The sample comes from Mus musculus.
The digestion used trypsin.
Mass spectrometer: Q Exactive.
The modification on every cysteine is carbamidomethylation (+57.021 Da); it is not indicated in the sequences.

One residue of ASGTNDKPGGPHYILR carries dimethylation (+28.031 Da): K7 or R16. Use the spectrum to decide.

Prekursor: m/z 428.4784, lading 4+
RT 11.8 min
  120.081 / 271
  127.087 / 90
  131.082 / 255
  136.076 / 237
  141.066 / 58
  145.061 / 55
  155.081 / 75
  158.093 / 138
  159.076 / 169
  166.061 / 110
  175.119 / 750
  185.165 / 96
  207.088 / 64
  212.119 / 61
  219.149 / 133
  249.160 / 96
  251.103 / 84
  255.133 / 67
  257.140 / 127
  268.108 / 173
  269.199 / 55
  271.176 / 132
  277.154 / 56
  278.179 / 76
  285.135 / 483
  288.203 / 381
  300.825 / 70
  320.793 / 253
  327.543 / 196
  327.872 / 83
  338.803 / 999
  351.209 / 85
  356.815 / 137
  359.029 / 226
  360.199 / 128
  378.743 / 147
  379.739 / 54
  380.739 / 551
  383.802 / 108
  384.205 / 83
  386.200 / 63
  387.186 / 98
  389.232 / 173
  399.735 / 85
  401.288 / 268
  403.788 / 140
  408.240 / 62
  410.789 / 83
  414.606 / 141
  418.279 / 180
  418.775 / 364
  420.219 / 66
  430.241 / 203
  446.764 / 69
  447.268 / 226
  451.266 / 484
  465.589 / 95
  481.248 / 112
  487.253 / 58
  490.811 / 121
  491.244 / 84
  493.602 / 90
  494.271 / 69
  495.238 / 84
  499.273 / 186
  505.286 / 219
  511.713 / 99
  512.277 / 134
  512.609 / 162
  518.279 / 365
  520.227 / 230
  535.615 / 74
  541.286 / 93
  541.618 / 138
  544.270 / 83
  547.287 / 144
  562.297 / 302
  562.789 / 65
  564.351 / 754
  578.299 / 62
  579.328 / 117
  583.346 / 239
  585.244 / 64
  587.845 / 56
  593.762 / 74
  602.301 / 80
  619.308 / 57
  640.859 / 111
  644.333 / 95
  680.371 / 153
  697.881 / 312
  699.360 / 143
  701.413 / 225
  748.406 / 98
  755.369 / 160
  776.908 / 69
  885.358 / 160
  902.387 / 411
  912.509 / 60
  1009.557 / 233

K7 bears the modification, and the peptide is ASGTNDK(+28.03)PGGPHYILR. The ion evidence from y_1 at 175.119, y_2 at 288.203 and y_4 at 564.351 matches a modified K7 and not a modification on R16.

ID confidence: highly likely, 90%
Peak labels: 564.351: y_4 | 175.119: y_1 | 288.203: y_2 | 518.279: y_14+++ | 697.881: y_12++ | 401.288: y_3 | 131.082: a_2 | 583.346: y_10++ | 136.076: Imm-Y | 1009.557: y_9 | 701.413: y_5 | 505.286: y_9++ | 499.273: y_13+++ | 389.232: y_10+++ | 159.076: b_2 | 547.287: y_15+++ | 158.093: y_1-NH3 | 271.176: y_2-NH3 | 640.859: y_11++ | 748.406: y_13++ | 465.589: y_12+++ | 351.209: y_5++ | 399.735: y_6++ | 776.908: y_14++ | 912.509: y_8 | 141.066: b_2-H2O | 487.253: TNDK(+28.03) internal